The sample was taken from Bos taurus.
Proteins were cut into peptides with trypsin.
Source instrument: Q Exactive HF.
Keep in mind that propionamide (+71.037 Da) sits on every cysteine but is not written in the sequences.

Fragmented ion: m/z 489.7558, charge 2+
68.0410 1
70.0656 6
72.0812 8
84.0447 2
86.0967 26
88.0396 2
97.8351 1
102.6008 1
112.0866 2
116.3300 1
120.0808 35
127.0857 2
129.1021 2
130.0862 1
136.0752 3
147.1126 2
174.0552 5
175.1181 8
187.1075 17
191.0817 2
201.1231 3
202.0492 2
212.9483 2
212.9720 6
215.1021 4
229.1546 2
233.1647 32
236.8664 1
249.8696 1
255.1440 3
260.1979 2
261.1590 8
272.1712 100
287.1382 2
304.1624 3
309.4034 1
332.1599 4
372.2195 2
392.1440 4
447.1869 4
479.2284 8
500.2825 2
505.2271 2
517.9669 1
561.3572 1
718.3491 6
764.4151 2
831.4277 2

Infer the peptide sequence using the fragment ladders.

Precursor (2+) at m/z 489.7558: neutral mass 977.497 Da.

y ions in order from the C-terminus, measured from water plus a proton (19.018):
y1 175.1181: +156.1003 = R
y2 272.1712: +97.0531 = P
y4 500.2825: +228.1113 = a gap, perhaps D + L/I, or E + V, or M + P
y 718.3491: +218.0666 = a gap, perhaps A + M(+15.99), or M + S
y 831.4277: +113.0786 = L/I
Beyond the last y ion, up to the whole peptide (MH+): 147.08 = F

Here is the b series, read from the N-terminus and starting from a proton (1.007):
b2 261.1590: +260.1517 = a gap, perhaps F + L/I
b 479.2284: +218.0694 = a gap, perhaps A + M(+15.99), or M + S

So far the sequence reads FL{218.0694}{228.1113}PR, with masses in place of the unread parts. L is written for L/I.

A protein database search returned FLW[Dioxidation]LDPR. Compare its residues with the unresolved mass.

W[Dioxidation] accounts for the 218.0694 gap (calc. 218.069).
LD accounts for the 228.1113 gap (calc. 228.111).
Its calculated mass is 977.497 Da, and the precursor gives 977.497.

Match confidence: high, 90%
Fragment ions: 70.0656 is P immonium | 86.0967 is L/I immonium | 88.0396 is D immonium | 112.0866 is R-NH3 immonium | 120.0808 is F immonium | 175.1181 is y1+ | 233.1647 is a2+ | 255.1440 is y2-NH3+ | 261.1590 is b2+ | 272.1712 is y2+ | 304.1624 is internal LW[Dioxidation]-CO | 332.1599 is internal LW[Dioxidation] | 447.1869 is internal W[Dioxidation]LD | 479.2284 is b3+ | 500.2825 is y4+ | 718.3491 is y5+ | 831.4277 is y6+